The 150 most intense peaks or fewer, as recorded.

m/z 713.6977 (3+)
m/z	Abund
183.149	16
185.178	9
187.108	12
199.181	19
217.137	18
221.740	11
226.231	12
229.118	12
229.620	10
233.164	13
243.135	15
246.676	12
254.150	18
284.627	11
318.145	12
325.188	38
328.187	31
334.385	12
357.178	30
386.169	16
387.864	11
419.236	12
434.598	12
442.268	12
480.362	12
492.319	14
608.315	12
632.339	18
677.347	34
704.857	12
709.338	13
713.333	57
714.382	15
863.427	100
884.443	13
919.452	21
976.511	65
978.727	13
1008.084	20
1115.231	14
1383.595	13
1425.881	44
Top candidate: ILSASQDGFMLIWDSASGLK
Probability correct: 60%
Other contenders: none found
Labelled peaks:
m/z 199.181: a2
m/z 677.347: y7
m/z 863.427: y8
m/z 919.452: b9
m/z 976.511: y9

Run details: In terms of species, the sample is from Saccharomyces cerevisiae. Experimental condition: material: affinity pull-down eluate. Proteins were proteolysed with trypsin. Spectra were acquired on Orbitrap Fusion Lumos. The software merged each recognised isotope cluster into one peak at charge 1.